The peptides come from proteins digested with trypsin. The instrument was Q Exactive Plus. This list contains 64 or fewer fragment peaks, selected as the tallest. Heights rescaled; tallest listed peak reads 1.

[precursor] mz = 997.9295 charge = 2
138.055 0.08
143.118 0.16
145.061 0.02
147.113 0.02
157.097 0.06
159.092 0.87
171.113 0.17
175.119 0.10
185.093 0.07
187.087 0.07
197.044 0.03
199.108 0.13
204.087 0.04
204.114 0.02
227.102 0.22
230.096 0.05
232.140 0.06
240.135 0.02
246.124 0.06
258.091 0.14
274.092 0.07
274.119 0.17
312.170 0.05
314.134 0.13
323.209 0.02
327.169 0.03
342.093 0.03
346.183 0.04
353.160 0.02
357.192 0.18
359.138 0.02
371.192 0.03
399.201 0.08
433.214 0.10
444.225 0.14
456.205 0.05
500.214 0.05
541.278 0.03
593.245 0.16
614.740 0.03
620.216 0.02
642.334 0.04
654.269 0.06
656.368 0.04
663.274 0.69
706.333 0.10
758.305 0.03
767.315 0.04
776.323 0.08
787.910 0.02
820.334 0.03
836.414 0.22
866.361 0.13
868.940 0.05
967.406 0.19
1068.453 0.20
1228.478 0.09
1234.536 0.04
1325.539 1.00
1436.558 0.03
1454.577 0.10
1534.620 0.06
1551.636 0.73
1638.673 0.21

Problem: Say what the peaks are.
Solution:
| m/z | ion |
|---|---|
| 143.12 | a(2) |
| 157.10 | SP-CO internal |
| 159.09 | W immonium |
| 171.11 | b(2) |
| 175.12 | y(1) |
| 185.09 | SP internal |
| 199.11 | PE-CO internal |
| 227.10 | PE internal |
| 230.10 | PC[+57.0215]-CO internal |
| 232.14 | y(2) |
| 246.12 | WS-CO internal |
| 258.09 | PC[+57.0215] internal |
| 274.12 | WS internal |
| 314.13 | SPE internal |
| 346.18 | y(3) |
| 357.19 | b(3) |
| 359.14 | PC[+57.0215]T internal |
| 433.21 | y(4) |
| 444.23 | b(4) |
| 500.21 | WSPE internal |
| 541.28 | b(5) |
| 593.25 | y(5) |
| 614.74 | y(10)^2 |
| 620.22 | PC[+57.0215]TTC[+57.0215] internal |
| 654.27 | y(11)-H2O^2 |
| 663.27 | y(11)^2 |
| 706.33 | y(6) |
| 767.32 | y(13)-H2O^2 |
| 776.32 | y(13)^2 |
| 866.36 | y(7) |
| 967.41 | y(8) |
| 1068.45 | y(9) |
| 1228.48 | y(10) |
| 1325.54 | y(11) |
| 1436.56 | y(12)-H2O |
| 1454.58 | y(12) |
| 1534.62 | y(13)-NH3 |
| 1551.64 | y(13) |
| 1638.67 | y(14) |

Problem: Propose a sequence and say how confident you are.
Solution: AVWSPEPC[+57.0215]TTC[+57.0215]LC[+57.0215]SNGR
Estimated confidence: near certain, 99%
Not ruled out: none

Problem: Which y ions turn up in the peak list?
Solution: y1, y2, y3, y4, y5, y6, y7, y8, y9, y10, y11, y12, y13 and y14.

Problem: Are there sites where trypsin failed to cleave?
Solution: None.

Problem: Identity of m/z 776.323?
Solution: At m/z 776.323 the ion is y(13)^2, which denotes the last 13 residues (PEPCTTCLCSNGR), charge 2+.